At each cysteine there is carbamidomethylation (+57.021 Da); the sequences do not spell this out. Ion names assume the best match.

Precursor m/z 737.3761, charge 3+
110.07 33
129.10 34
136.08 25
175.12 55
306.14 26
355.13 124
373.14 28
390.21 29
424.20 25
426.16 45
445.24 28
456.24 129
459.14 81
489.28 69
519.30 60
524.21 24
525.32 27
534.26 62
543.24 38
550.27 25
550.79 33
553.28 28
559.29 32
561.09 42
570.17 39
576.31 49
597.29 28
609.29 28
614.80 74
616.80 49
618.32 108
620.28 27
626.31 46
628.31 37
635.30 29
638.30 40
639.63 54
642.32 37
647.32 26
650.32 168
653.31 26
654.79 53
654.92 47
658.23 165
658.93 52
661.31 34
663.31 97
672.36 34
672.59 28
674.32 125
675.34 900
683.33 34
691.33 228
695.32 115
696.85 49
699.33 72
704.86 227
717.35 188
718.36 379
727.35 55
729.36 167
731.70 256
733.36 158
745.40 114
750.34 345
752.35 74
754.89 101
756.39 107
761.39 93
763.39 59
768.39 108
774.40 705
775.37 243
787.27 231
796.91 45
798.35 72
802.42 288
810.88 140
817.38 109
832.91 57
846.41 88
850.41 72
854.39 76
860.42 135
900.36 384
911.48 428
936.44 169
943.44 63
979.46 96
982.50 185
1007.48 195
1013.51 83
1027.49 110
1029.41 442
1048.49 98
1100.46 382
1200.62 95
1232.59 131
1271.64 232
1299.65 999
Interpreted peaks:
175.12	y_1 +R
390.21	y_4 +SAG
489.28	y_5 +V
618.32	y_6 +E
675.34	y_7 +G
774.40	y_8 +V
911.48	y_9 +H
456.24	y_9++
982.50	y_10 +A
704.86	y_15++
733.36	y_16++ +G
846.41	y_18++ +PE
1027.49	y_22++
519.30	b_5
745.40	b_7 +PE
802.42	b_8 +G
1013.51	b_11 +PGG
550.79	b_12++ +S
614.80	b_13++ +Q
1299.65	b_14 +A
650.32	b_14++
768.39	b_16++ +HV
796.91	b_17++ +G
756.39	y_8-H2O
647.32	y_14-H2O++
1271.64	a_14
731.70	precursor-NH3+++
424.20	internal SQAH
110.07	immonium H
Suggested sequence: RPPPAPEGPGGSQAHVGEVSAGR
Assignment confidence: confident, 99%
Modified residues: none; Formula: C93H148N32O31; Monoisotopic mass: 2209.0988 Da; Precursor error: +3.5 ppm; Bonds covered: 14 of 22; Protein: CPSF A subunit region protein (BN1205_065040, V4ZEL7); Species: Toxoplasma gondii; Measured neutral mass: 2209.106 Da

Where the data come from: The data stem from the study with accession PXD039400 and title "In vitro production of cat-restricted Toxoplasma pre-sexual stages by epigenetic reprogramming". Species listed for the study: Homo sapiens and Toxoplasma gondii RH. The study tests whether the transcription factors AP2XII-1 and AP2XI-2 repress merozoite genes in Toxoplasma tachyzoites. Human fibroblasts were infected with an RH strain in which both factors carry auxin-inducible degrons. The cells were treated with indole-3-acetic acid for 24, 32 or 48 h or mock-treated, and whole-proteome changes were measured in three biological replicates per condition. Sample details: strain: RH AP2XII-1 mAID / AP2XI-2 mAID; material: infected human foreskin fibroblast cells; genotype: AP2XII-1 and AP2XI-2 conditional double knockdown (auxin-inducible degron); treatment: indole-3-acetic acid (AP2 depletion); time: 48 h; medium: DMEM with 10% fetal bovine serum. Enzymatic digestion was performed using trypsin. The instrument used was Q Exactive HF.